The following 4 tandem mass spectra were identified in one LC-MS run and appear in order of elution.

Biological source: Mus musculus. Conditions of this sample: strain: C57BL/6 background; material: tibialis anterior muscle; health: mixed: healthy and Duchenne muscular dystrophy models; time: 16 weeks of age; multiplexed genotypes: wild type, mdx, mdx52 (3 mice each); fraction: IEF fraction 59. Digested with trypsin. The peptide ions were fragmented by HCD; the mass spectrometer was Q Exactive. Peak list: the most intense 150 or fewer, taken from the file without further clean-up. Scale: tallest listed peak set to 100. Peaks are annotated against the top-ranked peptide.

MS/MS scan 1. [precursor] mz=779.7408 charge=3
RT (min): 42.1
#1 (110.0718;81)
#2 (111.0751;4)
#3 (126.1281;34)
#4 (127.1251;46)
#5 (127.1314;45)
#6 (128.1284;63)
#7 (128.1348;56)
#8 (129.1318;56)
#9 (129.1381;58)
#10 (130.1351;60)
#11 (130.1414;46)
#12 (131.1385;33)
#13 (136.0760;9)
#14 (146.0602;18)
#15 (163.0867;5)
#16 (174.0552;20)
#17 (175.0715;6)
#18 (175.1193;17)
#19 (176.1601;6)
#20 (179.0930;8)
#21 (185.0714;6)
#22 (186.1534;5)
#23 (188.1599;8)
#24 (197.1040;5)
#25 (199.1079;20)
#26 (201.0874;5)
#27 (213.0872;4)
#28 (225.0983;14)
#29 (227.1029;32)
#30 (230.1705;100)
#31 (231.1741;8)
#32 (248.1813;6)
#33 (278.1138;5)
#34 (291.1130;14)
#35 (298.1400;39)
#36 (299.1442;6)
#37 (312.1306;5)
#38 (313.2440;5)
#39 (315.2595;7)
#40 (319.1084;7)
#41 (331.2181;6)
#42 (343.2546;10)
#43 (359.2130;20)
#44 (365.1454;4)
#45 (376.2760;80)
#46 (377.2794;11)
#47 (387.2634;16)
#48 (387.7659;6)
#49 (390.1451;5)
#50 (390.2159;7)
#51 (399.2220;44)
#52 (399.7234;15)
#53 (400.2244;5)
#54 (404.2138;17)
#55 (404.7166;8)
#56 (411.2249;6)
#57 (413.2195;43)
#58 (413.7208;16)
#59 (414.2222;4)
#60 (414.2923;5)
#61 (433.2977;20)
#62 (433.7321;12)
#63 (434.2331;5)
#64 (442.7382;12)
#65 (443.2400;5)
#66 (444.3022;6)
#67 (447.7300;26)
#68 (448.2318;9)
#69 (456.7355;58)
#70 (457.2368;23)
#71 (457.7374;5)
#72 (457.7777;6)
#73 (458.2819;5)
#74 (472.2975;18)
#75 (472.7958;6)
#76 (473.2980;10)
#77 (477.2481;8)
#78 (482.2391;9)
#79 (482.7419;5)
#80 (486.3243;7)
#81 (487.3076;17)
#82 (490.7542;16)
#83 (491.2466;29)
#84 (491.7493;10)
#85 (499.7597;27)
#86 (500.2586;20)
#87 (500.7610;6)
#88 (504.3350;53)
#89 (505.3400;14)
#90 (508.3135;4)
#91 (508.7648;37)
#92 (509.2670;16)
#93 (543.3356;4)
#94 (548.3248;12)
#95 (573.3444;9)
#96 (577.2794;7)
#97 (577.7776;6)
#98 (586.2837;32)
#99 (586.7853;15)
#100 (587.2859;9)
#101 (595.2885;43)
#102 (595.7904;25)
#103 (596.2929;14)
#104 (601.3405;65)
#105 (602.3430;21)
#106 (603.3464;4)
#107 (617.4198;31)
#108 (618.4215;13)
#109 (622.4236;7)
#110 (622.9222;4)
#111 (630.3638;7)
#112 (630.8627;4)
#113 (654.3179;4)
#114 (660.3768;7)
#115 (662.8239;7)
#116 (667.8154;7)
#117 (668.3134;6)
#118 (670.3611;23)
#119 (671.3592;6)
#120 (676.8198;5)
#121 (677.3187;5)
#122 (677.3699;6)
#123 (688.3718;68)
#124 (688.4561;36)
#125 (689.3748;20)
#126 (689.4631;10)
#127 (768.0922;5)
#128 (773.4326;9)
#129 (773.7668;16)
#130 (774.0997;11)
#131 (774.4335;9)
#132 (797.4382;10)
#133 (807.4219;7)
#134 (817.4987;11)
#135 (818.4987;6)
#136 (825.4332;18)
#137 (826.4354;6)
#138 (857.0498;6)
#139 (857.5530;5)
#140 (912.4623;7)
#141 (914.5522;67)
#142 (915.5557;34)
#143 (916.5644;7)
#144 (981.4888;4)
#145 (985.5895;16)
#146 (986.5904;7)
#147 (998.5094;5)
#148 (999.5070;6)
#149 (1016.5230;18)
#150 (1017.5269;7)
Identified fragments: y1 376.2760, y2 504.3350, y3 617.4198, y4 688.4561, y5 817.4987, y6 914.5522, y6++ 457.7777, y7 985.5895, b1 359.2130, b2 472.2975, b3 601.3405, b4 688.3718, b5 825.4332, b5++ 413.2195, b6 912.4623, b6++ 456.7355, b8++ 595.2885, b9++ 676.8198, y2-H2O 486.3243, y2-NH3 487.3076, b4-H2O 670.3611, b5-H2O 807.4219, b5-H2O++ 404.2138, b6-H2O++ 447.7300, b7-H2O++ 491.2466, b8-H2O++ 586.2837, b9-H2O++ 667.8154, a1 331.2181, a2 444.3022, a3 573.3444, a4 660.3768, a5 797.4382, int. SS 175.0715, int. SH-CO 197.1040, int. PE-CO 199.1079, int. EA 201.0874, int. SH 225.0983, int. PE 227.1029, int. SW[+3.9949] 278.1138, int. APE 298.1400, int. SHS 312.1306, int. SSW[+3.9949] 365.1454, int. PEAL 411.2249, H immonium 110.0718, Y immonium 136.0760, tag ion 230.1705, reporter 126.1281, reporter 127.1251, reporter 127.1314, reporter 128.1284, reporter 128.1348, reporter 129.1318, reporter 129.1381, reporter 130.1351, reporter 130.1414, reporter 131.1385, H immonium M+1 111.0751, tag ion M+1 231.1741, int. APE M+1 299.1442, y1 M+1 377.2794, b5-H2O++ M+1 404.7166, b5++ M+1 413.7208, b5++ M+2 414.2222, b6-H2O++ M+1 448.2318, b6++ M+1 457.2368, b6++ M+2 457.7374, y6++ M+1 458.2819, b2 M+1 473.2980, b7-H2O++ M+1 491.7493, y2 M+1 505.3400, b8-H2O++ M+1 586.7853, b8-H2O++ M+2 587.2859, b8++ M+1 595.7904, b8++ M+2 596.2929, b3 M+1 602.3430, b3 M+2 603.3464, y3 M+1 618.4215, b9-H2O++ M+1 668.3134, b4-H2O M+1 671.3592, b9++ M+1 677.3187, b4 M+1 689.3748, y4 M+1 689.4631, y5 M+1 818.4987, b5 M+1 826.4354, y6 M+1 915.5557, y6 M+2 916.5644, y7 M+1 986.5904
Candidates, best first:
  [+229.1629]-ELESHSSW[+3.9949]YAPEALQK[+229.1629] | fairly confident, 90%
Species: Mus musculus | Order not shown by the fragments: S7-W8

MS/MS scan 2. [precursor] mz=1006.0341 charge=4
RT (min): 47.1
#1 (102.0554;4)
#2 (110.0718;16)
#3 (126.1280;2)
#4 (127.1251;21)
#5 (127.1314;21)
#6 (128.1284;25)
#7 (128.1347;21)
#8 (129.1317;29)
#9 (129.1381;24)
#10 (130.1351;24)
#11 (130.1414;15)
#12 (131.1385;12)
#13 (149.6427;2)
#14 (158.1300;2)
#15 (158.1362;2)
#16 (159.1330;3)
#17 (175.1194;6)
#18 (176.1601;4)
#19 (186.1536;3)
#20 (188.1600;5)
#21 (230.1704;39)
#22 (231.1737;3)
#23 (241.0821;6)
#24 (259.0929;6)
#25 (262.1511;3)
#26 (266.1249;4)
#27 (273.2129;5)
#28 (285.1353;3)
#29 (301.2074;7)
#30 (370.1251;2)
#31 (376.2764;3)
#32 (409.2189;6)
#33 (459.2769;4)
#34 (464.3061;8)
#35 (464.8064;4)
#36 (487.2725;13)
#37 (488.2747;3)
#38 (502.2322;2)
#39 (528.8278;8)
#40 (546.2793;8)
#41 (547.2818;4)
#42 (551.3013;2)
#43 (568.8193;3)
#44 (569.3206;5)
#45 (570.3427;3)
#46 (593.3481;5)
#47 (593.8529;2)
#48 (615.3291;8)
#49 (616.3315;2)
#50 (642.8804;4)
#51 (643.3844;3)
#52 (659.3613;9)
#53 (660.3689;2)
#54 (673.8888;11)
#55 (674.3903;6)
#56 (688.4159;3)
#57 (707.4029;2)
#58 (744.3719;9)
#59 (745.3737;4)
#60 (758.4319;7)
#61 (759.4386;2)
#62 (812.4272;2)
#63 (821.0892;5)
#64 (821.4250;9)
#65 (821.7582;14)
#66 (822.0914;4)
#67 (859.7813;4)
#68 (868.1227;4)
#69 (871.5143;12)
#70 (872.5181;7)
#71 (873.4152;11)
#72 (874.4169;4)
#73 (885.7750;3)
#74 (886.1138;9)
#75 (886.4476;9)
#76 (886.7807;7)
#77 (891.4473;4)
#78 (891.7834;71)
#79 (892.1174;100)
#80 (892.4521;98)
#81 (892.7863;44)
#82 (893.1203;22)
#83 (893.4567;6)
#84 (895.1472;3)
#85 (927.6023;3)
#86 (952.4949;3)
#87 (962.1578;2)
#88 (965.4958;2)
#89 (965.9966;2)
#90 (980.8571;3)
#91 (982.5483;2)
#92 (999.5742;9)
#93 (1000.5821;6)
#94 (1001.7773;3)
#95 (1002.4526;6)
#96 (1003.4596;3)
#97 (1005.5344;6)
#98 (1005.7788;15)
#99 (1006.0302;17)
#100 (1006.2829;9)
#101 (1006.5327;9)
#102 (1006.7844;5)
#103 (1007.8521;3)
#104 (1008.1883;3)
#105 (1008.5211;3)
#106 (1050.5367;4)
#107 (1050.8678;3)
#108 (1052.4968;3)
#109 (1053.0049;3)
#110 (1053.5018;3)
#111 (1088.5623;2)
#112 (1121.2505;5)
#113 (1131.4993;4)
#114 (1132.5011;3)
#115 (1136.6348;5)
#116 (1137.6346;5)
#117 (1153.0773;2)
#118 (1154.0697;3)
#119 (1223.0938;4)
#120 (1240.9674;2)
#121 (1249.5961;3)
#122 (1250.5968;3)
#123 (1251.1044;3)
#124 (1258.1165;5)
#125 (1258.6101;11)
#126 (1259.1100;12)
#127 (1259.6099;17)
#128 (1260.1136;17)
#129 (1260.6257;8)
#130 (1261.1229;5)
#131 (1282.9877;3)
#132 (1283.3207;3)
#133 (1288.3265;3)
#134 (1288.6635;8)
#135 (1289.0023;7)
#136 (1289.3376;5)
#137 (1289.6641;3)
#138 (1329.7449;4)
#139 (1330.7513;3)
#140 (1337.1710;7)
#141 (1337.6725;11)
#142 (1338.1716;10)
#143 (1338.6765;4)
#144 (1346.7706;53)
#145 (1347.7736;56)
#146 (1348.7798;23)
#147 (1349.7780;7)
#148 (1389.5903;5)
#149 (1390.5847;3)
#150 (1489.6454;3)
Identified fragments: y1 175.1194, y2 262.1511, y3 409.2189, y4 546.2793, y5 659.3613, y6 758.4319, y7 871.5143, y8 999.5742, y9 1136.6348, y9++ 568.8193, y11 1346.7706, y11++ 673.8888, b1 301.2074, b3 487.2725, b4 615.3291, b5 744.3719, b6 873.4152, b7 1002.4526, b8 1131.4993, b10 1389.5903, b14++ 1052.4968, b15+++ 821.0892, b17++ 1337.1710, b17+++ 891.7834, y8-NH3 982.5483, y11-NH3 1329.7449, a1 273.2129, a3 459.2769, precursor++++ 1005.5344, int. EE-H2O 241.0821, int. EE 259.0929, int. HQ 266.1249, int. HF 285.1353, int. K[+229.1629]PD 570.3427, int. PLHQLV 688.4159, int. K[+229.1629]K[+229.1629]PD 927.6023, E immonium 102.0554, H immonium 110.0718, tag ion 230.1704, reporter 126.1280, reporter 127.1251, reporter 127.1314, reporter 128.1284, reporter 128.1347, reporter 129.1317, reporter 129.1381, reporter 130.1351, reporter 130.1414, reporter 131.1385, tag ion M+1 231.1737, b3 M+1 488.2747, y4 M+1 547.2818, y9++ M+1 569.3206, b4 M+1 616.3315, y5 M+1 660.3689, y11++ M+1 674.3903, b5 M+1 745.3737, y6 M+1 759.4386, b15+++ M+1 821.4250, b15+++ M+2 821.7582, b15+++ M+3 822.0914, y7 M+1 872.5181, b6 M+1 874.4169, b17+++ M+1 892.1174, b17+++ M+2 892.4521, b17+++ M+3 892.7863, y8 M+1 1000.5821, b7 M+1 1003.4596, precursor++++ M+1 1005.7788, precursor++++ M+2 1006.0302, precursor++++ M+3 1006.2829, b14++ M+1 1053.0049, b14++ M+2 1053.5018, b8 M+1 1132.5011, y9 M+1 1137.6346, y11-NH3 M+1 1330.7513, b17++ M+1 1337.6725, b17++ M+2 1338.1716, b17++ M+3 1338.6765, y11 M+1 1347.7736, y11 M+2 1348.7798, y11 M+3 1349.7780, b10 M+1 1390.5847
Candidates, best first:
  [+229.1629]-AGEQEEEEEEVEEK[+229.1629]K[+229.1629]PDPLHQLVLHFSR picked at isotope +2 | confident, 99%
Species: Mus musculus | Order not shown by the fragments: G2-E3, V11-K14, P16-D17, P18-L19

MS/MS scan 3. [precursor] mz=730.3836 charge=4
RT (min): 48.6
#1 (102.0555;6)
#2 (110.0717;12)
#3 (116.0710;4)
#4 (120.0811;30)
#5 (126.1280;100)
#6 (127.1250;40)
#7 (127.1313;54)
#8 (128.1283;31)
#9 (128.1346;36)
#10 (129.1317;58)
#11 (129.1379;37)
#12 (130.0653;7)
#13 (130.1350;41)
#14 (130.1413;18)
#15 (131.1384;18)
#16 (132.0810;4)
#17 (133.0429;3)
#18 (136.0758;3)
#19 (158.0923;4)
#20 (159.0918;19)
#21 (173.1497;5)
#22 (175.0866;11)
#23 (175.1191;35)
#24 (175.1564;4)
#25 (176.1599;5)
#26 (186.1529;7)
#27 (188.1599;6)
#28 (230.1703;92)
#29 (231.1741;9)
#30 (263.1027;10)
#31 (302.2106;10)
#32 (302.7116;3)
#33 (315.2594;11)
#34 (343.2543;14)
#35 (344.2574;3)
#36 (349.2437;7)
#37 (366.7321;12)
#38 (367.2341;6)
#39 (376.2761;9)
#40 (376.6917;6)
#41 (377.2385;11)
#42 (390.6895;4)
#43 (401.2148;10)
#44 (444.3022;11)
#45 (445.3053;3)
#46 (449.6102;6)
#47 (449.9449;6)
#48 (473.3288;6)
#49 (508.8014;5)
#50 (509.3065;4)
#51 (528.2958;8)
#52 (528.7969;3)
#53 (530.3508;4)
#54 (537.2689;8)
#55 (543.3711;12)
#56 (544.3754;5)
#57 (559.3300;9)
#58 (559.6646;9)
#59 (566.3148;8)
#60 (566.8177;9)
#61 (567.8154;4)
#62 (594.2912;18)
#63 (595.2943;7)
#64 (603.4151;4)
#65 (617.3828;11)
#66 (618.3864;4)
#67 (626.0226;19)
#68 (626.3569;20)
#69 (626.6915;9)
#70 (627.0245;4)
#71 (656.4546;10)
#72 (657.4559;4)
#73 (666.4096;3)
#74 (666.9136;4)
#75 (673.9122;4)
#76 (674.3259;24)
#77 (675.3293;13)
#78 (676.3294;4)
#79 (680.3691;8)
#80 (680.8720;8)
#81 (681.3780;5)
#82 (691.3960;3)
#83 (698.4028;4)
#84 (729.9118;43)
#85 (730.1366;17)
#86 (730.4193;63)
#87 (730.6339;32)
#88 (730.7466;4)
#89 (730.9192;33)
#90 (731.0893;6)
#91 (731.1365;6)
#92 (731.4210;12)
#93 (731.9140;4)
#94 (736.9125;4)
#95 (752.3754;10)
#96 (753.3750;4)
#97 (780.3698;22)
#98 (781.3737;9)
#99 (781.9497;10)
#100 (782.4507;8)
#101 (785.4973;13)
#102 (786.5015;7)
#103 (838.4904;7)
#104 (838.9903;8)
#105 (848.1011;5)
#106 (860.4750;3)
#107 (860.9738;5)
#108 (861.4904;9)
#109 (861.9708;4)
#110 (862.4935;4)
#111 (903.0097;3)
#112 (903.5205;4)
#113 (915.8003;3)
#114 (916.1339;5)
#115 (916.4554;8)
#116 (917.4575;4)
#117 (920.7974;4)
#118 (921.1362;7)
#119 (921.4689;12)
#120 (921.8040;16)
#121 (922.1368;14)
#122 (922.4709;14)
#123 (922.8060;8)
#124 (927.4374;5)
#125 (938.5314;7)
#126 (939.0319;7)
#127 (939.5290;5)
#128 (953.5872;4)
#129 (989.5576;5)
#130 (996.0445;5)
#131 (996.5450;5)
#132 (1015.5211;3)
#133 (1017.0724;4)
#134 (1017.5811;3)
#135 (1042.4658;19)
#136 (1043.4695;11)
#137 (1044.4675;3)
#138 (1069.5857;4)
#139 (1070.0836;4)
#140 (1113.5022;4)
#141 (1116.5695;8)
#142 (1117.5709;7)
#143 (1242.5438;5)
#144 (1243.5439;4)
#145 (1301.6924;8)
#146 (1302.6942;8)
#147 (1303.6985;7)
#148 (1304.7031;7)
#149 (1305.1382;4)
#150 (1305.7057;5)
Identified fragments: y1 175.1191, y3 603.4151, y3++ 302.2106, y4++ 366.7321, y7 989.5576, y8++ 673.9122, y8+++ 449.6102, y10++ 781.9497, y11++ 838.4904, y11+++ 559.3300, y12++ 903.0097, y13++ 938.5314, y13+++ 626.0226, y14++ 996.0445, y15++ 1069.5857, b1 377.2385, b2 537.2689, b3 594.2912, b4 780.3698, b5 927.4374, b6 1042.4658, b7 1113.5022, b8 1242.5438, y1-NH3 158.0923, a1 349.2437, a4 752.3754, precursor++++ 730.1366, E immonium 102.0555, F immonium 120.0811, C(cam) immonium 133.0429, W immonium 159.0918, tag ion 230.1703, reporter 126.1280, reporter 127.1250, reporter 127.1313, reporter 128.1283, reporter 128.1346, reporter 129.1317, reporter 129.1379, reporter 130.1350, reporter 130.1413, reporter 131.1384, tag ion M+1 231.1741, y3++ M+1 302.7116, y4++ M+1 367.2341, y8+++ M+1 449.9449, y11+++ M+1 559.6646, b3 M+1 595.2943, y13+++ M+1 626.3569, y13+++ M+2 626.6915, y13+++ M+3 627.0245, a4 M+1 753.3750, b4 M+1 781.3737, y10++ M+1 782.4507, y11++ M+1 838.9903, y13++ M+1 939.0319, y13++ M+2 939.5290, y14++ M+1 996.5450, b6 M+1 1043.4695, b6 M+2 1044.4675, y15++ M+1 1070.0836, b8 M+1 1243.5439
Candidates, best first:
  [+229.1629]-FC[+57.0215]GWFDAELSEK[+229.1629]GAEEAK[+229.1629]R picked at isotope +1 | confident, 99%
Species: Mus musculus | Order not shown by the fragments: S10-E11, G13-E15, A17-K18

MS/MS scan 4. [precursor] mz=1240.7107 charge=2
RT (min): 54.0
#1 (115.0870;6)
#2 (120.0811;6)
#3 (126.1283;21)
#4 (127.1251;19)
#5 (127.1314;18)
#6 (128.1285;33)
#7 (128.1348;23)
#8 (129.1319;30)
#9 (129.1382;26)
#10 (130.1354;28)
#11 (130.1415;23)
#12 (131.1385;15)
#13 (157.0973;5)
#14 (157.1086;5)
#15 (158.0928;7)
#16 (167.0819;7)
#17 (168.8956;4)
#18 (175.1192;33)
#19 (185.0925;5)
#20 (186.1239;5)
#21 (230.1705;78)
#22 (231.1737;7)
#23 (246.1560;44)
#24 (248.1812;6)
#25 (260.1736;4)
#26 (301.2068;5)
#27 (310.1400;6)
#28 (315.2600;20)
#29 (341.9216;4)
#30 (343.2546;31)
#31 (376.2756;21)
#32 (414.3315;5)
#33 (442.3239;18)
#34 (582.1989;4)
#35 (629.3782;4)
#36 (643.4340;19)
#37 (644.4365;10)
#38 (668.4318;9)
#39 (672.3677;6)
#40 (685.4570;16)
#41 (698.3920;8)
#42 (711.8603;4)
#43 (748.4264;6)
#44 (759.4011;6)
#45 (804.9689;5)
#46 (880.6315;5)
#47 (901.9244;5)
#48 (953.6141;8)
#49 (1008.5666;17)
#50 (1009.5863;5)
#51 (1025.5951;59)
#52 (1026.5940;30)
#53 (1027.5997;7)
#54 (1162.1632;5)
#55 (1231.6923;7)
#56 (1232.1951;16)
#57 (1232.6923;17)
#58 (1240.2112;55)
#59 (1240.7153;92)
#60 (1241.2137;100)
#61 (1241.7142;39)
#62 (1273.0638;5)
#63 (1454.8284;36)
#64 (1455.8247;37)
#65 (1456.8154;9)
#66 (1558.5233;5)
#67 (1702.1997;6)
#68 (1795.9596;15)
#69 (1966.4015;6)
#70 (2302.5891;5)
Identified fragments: y1 175.1192, y2 246.1560, y6 672.3677, y7 759.4011, y14 1454.8284, b1 343.2546, b2 442.3239, b4 685.4570, b7 1025.5951, b11++ 698.3920, y1-H2O 157.1086, y1-NH3 158.0928, b4-NH3 668.4318, b7-NH3 1008.5666, a1 315.2600, a2 414.3315, precursor-NH3++ 1231.6923, precursor++ 1240.2112, int. GV 157.0973, int. SP-H2O 167.0819, int. SP 185.0925, tag ion 230.1705, reporter 126.1283, reporter 127.1251, reporter 127.1314, reporter 128.1285, reporter 128.1348, reporter 129.1319, reporter 129.1382, reporter 130.1354, reporter 130.1415, reporter 131.1385, tag ion M+1 231.1737, b7 M+1 1026.5940, b7 M+2 1027.5997, precursor-NH3++ M+1 1232.1951, precursor-NH3++ M+2 1232.6923, precursor++ M+1 1240.7153, precursor++ M+2 1241.2137, precursor++ M+3 1241.7142, y14 M+1 1455.8247, y14 M+2 1456.8154
Candidates, best first:
  [+229.1629]-LVSRPQDALEGVILSPSLEAR picked at isotope +1 | fairly confident, 90%
Species: Mus musculus | Order not shown by the fragments: S3-R4, P5-D7, A8-G11, V12-L14, P16-E19